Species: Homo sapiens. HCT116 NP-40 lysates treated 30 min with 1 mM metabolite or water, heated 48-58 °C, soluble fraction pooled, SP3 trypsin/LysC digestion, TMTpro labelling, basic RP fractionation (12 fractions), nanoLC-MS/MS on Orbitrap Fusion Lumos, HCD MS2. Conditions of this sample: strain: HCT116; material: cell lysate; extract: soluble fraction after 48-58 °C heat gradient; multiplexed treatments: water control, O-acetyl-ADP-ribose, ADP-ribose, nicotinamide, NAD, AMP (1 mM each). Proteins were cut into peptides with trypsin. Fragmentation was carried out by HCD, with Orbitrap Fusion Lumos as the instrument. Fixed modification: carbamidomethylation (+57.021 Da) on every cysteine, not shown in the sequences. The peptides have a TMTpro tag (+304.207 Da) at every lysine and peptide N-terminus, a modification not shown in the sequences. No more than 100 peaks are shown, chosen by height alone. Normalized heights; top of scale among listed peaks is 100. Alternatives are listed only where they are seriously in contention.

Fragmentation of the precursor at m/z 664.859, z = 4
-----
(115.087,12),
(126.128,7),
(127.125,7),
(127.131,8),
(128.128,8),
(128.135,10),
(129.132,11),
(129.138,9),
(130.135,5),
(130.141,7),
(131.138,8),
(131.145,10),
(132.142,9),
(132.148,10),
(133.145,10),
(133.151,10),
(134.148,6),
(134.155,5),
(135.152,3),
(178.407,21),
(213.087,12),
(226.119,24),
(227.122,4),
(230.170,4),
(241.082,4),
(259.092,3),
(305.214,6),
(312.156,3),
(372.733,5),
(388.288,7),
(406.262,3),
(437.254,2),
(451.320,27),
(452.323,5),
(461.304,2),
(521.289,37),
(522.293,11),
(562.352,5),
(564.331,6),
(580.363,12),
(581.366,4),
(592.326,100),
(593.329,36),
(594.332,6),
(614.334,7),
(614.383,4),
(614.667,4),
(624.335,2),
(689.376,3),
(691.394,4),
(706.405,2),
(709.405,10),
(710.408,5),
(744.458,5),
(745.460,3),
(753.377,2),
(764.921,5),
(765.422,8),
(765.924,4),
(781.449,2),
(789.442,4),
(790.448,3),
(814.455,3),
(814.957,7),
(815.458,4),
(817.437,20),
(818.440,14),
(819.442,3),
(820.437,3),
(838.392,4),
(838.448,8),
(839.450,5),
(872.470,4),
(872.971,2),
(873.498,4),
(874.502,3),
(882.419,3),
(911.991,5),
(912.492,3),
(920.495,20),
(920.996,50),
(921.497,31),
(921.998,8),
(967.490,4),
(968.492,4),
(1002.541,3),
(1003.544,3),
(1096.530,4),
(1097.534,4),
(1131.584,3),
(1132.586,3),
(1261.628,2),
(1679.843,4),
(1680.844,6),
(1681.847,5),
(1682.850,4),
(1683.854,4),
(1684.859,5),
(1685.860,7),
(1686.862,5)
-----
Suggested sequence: TDAPQPDVKEEEEEK
How sure: 0.99
Also possible: -
PTMs: only the fixed ones
Explained intensity: 72%
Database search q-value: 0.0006
Protein: Calnexin (CANX, P27824)
Residues: 517-531
Precursor neutral mass: 2655.407 Da
Fragment ions: 451.320 (y1+ +K), 580.363 (y2+ +E), 709.405 (y3+ +E), 838.448 (y4+ +E), 967.490 (y5+ +E), 1096.530 (y6+ +E), 764.921 (y7++ +K), 814.455 (y8++ +V), 920.495 (y10++ +PD), 406.262 (b1+ +T), 521.289 (b2+ +D), 592.326 (b3+ +A), 689.376 (b4+ +P), 817.437 (b5+ +Q), 562.352 (y2-H2O+), 691.394 (y3-H2O+), 820.437 (y4-H2O+), 911.991 (y10-NH3++), 564.331 (a3+), 789.442 (a5+), 213.087 (int. PD), 226.119 (int. PQ), 241.082 (int. EE-H2O), 259.092 (int. EE), 312.156 (int. PDV), 744.458 (int. PDVK), 873.498 (int. PDVKE), 1002.541 (int. PDVKEE), 305.214 (tag ion), 126.128 (reporter), 127.125 (reporter), 127.131 (reporter), 128.128 (reporter), 128.135 (reporter), 129.132 (reporter), 129.138 (reporter), 130.135 (reporter), 130.141 (reporter), 131.138 (reporter), 131.145 (reporter), 132.142 (reporter), 132.148 (reporter), 133.145 (reporter), 133.151 (reporter), 134.148 (reporter), 134.155 (reporter), 135.152 (reporter), 227.122 (int. PQ 13C), 452.323 (y1+ 13C), 522.293 (b2+ 13C), 581.366 (y2+ 13C), 593.329 (b3+ 13C), 594.332 (b3+ 13C2), 710.408 (y3+ 13C), 745.460 (int. PDVK 13C), 765.422 (y7++ 13C), 765.924 (y7++ 13C2), 790.448 (a5+ 13C), 818.440 (b5+ 13C), 819.442 (b5+ 13C2), 839.450 (y4+ 13C), 874.502 (int. PDVKE 13C), 912.492 (y10-NH3++ 13C), 968.492 (y5+ 13C), 1003.544 (int. PDVKEE 13C), 1097.534 (y6+ 13C)